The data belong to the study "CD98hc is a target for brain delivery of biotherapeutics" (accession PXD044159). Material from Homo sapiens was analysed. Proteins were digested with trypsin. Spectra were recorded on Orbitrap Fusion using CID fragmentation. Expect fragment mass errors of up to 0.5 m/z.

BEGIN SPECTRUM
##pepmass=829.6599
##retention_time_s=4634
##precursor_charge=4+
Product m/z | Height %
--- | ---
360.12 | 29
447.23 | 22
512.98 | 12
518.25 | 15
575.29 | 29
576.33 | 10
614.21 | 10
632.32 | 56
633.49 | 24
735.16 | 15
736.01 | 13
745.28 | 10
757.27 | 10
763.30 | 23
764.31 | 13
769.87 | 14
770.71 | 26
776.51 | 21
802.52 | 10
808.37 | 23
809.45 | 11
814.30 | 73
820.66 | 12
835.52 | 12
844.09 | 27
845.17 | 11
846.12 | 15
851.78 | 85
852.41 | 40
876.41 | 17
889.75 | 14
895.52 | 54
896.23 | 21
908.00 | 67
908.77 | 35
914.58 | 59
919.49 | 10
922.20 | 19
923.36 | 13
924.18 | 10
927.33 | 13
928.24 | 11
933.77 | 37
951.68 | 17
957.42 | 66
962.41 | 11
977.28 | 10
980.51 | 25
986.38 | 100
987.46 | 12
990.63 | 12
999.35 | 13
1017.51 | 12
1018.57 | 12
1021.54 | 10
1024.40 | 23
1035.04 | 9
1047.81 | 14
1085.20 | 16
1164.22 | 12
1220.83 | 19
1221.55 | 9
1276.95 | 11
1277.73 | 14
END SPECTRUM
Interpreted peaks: 360.12 (y4), 447.23 (y5), 518.25 (y6), 575.29 (y7), 632.32 (y8), 763.30 (y9), 876.41 (y10), 835.52 (b7), 844.09 (b16^2+), 908.00 (b17^2+), 1085.20 (b20^2+), 1220.83 (b23^2+), 914.58 (b8-H2O or y19-H2O^2+), 1164.22 (y24^2+ or b22^2+), 576.33 (y7 isotope), 633.49 (y8 isotope), 764.31 (y9 isotope)
Call: (tmt)-GAPPPGEPGLSHSGSEQPEQTGLLMGGASGGAR 99%
Elemental formula: C136[13C]4H224N41[15N]O49S
Monoisotopic mass: 3314.6153 Da
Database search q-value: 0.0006
Protein match: Basal cell adhesion molecule (BCAM, P50895)
Location: 586-618
Taxon: Homo sapiens
Residues whose order the peaks leave open: G1-E7, P8-E16, P18-Q20, T21-L23, G30-R33